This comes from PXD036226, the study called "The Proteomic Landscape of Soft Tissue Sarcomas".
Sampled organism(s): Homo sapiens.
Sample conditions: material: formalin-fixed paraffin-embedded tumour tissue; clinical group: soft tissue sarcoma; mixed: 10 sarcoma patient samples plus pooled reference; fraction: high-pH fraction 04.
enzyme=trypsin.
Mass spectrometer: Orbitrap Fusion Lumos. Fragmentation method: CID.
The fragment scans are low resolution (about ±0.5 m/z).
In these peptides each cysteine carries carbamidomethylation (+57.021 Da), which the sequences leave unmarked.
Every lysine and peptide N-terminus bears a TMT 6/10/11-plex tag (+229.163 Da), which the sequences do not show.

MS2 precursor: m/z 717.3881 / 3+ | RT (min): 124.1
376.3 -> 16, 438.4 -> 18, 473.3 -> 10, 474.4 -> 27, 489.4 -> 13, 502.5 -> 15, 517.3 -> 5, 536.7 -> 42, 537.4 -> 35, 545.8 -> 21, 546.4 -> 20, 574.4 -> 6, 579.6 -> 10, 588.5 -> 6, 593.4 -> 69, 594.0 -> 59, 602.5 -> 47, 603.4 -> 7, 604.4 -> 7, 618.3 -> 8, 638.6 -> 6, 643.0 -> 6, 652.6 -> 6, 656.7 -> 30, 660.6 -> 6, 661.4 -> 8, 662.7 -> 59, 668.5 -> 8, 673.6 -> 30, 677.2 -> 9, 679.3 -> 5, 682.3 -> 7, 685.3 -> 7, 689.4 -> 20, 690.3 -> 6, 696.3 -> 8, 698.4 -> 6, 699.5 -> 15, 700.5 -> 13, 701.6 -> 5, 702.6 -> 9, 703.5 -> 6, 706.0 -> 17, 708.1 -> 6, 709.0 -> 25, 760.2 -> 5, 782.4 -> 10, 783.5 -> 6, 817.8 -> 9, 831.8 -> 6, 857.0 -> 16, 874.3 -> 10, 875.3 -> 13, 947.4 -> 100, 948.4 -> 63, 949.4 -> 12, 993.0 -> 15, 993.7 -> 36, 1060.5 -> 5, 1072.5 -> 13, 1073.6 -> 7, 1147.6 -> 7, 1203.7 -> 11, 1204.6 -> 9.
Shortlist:
1) FIQAWQSLPEFGITHF 99%
Modifications: only the fixed ones
Monoisotopic mass: 2149.1200 Da
Matched intensity: 42%
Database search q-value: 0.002
Taxon: Homo sapiens
Measured neutral mass: 2149.142 Da
Matched peaks:
  438.4 b5++
  474.4 y8++
  517.3 y4
  593.4 b8-H2O++
  602.5 b8++
  618.3 b3
  638.6 y11++
  661.4 a4
  689.4 b4
  690.3 b4 isotope
  817.8 b12++
  874.3 b13++
  875.3 b5
  947.4 y8
  948.4 y8 isotope
  993.0 b15++
  1060.5 y9
  1072.5 b7-H2O
  1147.6 y10
  1203.7 b8
  1204.6 b8 isotope